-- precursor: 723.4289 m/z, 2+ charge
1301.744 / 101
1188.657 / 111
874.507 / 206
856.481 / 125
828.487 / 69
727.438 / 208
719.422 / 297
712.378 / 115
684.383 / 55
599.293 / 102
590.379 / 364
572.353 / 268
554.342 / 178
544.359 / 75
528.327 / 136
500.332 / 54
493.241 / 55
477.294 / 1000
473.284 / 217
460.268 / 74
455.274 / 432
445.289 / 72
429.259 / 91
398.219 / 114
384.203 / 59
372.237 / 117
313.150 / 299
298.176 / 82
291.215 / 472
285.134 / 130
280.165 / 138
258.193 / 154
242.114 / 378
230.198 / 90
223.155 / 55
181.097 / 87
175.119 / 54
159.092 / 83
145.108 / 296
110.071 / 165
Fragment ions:
291.215	y1 +K(+144.10)
477.294	y2 +W
590.379	y3 +I
727.438	y4 +H
874.507	y5 +F
1188.657	y8 +NTV
258.193	b1 +(+144.10)-I
372.237	b2 +N
473.284	b3 +T
572.353	b4 +V
719.422	b5 +F
856.481	b6 +H
460.268	y2-NH3
455.274	b3-H2O
554.342	b4-H2O
230.198	a1
445.289	a3
544.359	a4
828.487	a6
285.134	internal-FH
384.203	internal-VFH
398.219	internal-FHI
110.071	imm H
159.092	imm W
145.108	intact tag
Peptide: (+144.10)-INTVFHIWK(+144.10) (prob. 0.99)
Monoisotopic mass: 1444.8434 Da
Error: -0.1 ppm
Matched intensity: 75%
Backbone bonds with an ion: 8 of 8
Species: Mus musculus
Observed mass: 1444.843 Da

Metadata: The sample is from Mus musculus. Experimental condition: material: sperm; itraq mix: Cmtm4 knockout and wild type. The enzyme used for digestion was trypsin. Instrument of acquisition: Q Exactive.